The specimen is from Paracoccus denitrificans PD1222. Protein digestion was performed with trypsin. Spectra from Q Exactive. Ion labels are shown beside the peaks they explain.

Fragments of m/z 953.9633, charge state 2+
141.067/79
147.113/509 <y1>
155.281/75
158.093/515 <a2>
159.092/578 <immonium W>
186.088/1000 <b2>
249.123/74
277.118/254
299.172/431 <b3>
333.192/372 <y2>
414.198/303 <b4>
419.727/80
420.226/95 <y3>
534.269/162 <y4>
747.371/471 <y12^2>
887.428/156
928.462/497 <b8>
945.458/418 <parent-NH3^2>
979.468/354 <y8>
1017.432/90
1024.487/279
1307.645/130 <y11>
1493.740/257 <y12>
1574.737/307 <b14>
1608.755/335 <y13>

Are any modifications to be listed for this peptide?
Nope.

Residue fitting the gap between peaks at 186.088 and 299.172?
The gap is 113.084, which matches leucine or isoleucine (L/I), residue mass 113.084.

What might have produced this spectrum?
NAIDWATRPYGQNSWK
Assignment confidence: 99%

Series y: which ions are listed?
y1, y2, y3, y4, y8, y11, y12 and y13.